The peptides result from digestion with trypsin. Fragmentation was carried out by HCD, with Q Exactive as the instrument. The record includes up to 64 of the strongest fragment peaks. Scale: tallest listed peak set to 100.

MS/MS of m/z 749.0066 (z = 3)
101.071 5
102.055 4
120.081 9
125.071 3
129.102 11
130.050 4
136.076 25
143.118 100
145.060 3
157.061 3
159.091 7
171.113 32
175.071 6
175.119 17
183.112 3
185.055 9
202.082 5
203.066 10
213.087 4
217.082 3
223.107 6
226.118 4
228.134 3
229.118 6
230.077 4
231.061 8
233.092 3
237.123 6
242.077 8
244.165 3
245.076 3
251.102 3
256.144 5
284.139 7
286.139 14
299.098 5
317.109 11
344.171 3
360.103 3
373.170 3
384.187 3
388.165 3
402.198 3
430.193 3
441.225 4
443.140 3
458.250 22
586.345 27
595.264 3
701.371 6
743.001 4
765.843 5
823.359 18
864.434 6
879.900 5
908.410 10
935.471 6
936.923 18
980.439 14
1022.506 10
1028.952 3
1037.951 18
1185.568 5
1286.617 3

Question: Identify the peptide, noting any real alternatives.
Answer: GLDSGGIDDETYSAYDKPWR (99%)

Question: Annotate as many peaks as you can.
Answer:
102.055	Imm-E
136.076	Imm-Y
143.118	a(2)
145.060	int SG
159.091	Imm-W
171.113	b(2)
175.071	int DS-CO
175.119	y(1)
185.055	int DS-H2O
202.082	int SGG
203.066	int DS
217.082	int DE-CO
223.107	int YS-CO
228.134	int GGI
229.118	int LD
231.061	int DD
233.092	int YS-H2O
245.076	int DE
251.102	int YS
256.144	int PW-CO
284.139	int PW
286.139	b(3)
317.109	int DSGG
344.171	y(2)-NH3
360.103	int DDE
373.170	b(4)
402.198	a(5)
430.193	b(5)
441.225	y(3)-NH3
458.250	y(3)
586.345	y(4)
701.371	y(5)
743.001	precursor-H2O+++
765.843	y(12)++
823.359	y(13)++
864.434	y(6)
879.900	y(14)++
908.410	y(15)++
935.471	y(7)
936.923	y(16)++
980.439	y(17)++
1022.506	y(8)
1028.952	y(18)-H2O++
1037.951	y(18)++
1185.568	y(9)
1286.617	y(10)

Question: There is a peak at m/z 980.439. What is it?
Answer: The peak at m/z 980.439 is y(17)++: the last 17 residues (SGGIDDETYSAYDKPWR), charge 2+.